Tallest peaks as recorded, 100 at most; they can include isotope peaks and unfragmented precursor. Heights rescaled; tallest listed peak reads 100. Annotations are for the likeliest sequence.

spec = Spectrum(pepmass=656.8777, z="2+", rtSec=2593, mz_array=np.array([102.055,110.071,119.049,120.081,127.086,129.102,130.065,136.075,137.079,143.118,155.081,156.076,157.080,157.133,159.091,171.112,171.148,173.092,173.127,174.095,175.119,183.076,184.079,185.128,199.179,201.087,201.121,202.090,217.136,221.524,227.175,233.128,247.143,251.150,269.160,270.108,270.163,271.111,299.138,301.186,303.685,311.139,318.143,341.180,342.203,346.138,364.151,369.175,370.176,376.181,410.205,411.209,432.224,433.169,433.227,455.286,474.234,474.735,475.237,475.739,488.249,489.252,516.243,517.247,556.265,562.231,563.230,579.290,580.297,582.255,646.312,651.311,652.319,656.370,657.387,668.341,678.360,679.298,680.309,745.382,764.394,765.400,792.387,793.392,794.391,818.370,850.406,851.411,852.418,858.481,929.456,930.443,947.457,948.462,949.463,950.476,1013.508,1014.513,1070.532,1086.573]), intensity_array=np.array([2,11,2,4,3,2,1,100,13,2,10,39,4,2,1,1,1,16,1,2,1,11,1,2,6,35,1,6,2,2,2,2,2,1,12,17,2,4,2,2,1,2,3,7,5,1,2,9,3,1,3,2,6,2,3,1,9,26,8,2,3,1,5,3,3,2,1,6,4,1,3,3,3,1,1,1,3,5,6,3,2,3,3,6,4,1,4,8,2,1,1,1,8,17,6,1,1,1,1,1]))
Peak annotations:
  376.181 y3 +NDK
  646.312 y6 +GNV
  745.382 y7 +V
  1086.573 y10 +DLI
  227.175 b2 +IL
  342.203 b3 +D
  455.286 b4 +L
  129.102 y1-H2O
  199.179 a2
Top hit: ILDLIVGNVNDK
Confidence: 90%
Modifications: none
Molecular formula: C58H101N15O19
Calculated monoisotopic mass: 1311.7398 Da
Precursor mass error: +0.8 ppm
Bond coverage: 6 of 11
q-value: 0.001
Precursor neutral mass: 1311.741 Da
Residues whose order the peaks leave open: G7-V9, N10-K12

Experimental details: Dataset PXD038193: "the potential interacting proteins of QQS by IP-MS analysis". Sample from Arabidopsis thaliana. Conditions of this sample: material: anthers; time: flower stage 12-15; genotype: QQS overexpression (35S:QQS-Flag); extract: anti-FLAG immunoprecipitation. Protein digestion was performed with trypsin. Spectra were recorded on LTQ using HCD fragmentation.